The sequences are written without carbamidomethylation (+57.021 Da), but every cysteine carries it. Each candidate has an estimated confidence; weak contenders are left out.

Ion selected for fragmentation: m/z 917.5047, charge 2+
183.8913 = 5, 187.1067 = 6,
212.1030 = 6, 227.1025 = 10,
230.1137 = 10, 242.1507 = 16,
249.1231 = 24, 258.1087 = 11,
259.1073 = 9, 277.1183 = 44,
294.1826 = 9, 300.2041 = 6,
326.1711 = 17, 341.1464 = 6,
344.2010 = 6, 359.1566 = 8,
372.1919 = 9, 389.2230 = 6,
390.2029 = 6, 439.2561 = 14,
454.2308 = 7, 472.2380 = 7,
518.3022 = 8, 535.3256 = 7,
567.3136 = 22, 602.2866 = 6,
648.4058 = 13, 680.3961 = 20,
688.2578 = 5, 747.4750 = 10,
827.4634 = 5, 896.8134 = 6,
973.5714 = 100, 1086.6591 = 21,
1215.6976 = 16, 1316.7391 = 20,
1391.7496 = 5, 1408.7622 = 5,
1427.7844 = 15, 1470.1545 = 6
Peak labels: QT-H2O internal at 212.10, PE internal at 227.10, QT internal at 230.11, IQ internal at 242.15, a2 at 249.12, b2-H2O at 259.11, b2 at 277.12, y2 at 294.18, PEV internal at 326.17, QTE-H2O internal at 341.15, QTE internal at 359.16, b3-H2O at 372.19, b3 at 390.20, IPEV internal at 439.26, IQTE internal at 472.24, y4-NH3 at 518.30, y4 at 535.33, PEVLQ internal at 567.31, b5-NH3 at 602.29, y5 at 648.41, PEVLQI internal at 680.40, y6 at 747.48, y8 at 973.57, y9 at 1086.66, y10 at 1215.70, y11 at 1316.74, y12-NH3 at 1427.78
Sequence: EFIQTEIPEVLQIFK [0.99]
Mass error: +1.3 ppm | Intensity explained: 85% | Backbone bonds with an ion: 10 of 14 | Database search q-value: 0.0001 | From protein: Uncharacterized protein (EHI_155510, C4LWA2) | Observed mass: 1832.995 Da | Residues whose order the peaks leave open: E1-F2, P8-E9, Q12-I13, F14-K15

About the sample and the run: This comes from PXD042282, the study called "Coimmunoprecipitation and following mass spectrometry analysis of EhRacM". The specimen is from Entamoeba histolytica HM-1:IMSS. Sample conditions: strain: HM-1:IMSS; material: trophozoites; genotype: HA-EhRacM overexpression; treatment: DSP crosslinking; medium: BIS medium; extract: anti-HA co-immunoprecipitation eluate. The protease used was trypsin. Run on Orbitrap Fusion Lumos.